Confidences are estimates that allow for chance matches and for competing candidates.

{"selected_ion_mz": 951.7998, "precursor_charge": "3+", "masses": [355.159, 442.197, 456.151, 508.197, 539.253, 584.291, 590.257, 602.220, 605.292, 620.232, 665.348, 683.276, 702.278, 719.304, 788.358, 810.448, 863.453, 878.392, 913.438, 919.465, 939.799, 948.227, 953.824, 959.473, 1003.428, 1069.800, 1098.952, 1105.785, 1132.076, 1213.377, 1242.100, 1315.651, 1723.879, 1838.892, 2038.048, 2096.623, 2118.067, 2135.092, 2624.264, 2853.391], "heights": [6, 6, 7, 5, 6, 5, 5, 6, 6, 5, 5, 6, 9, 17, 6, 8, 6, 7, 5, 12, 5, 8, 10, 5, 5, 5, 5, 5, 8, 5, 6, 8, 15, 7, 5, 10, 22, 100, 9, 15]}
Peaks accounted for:
- 584.29: y_4
- 1723.88: y_16
- 919.47: y_17^2 +N
- 2038.05: y_19 +SL
- 2135.09: y_20 +P
- 1132.08: y_21^2 +Q
- 719.30: b_7
- 2118.07: y_20-NH3
- 355.16: b_4-H2O
- 442.20: b_5-H2O
- 702.28: b_7-NH3
- 2853.39: parent
First choice: VEGSSMQPSLNPGGSQSSDVVLLNHWK (confidence 0.90)
Chemical formula: C122H193N35O42S
Precursor mass error: +0.4 ppm
Intensity explained: 56%
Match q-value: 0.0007
Protein match: Mitochondrial inner membrane protease subunit 2 (Immp2l, Q8BPT6)
Location: 39-65
Neutral mass: 2852.378 Da

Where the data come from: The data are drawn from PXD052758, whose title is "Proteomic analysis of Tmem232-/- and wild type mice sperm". Origin (species): Mus musculus. Recorded for this sample: material: sperm from caudal epididymis; time: 8 weeks old; multiplexed genotypes: Tmem232 knockout and wild type. Cleavage enzyme: trypsin. Instrument = timsTOF Pro. Charge deconvolution was applied to those fragments whose charge was readable.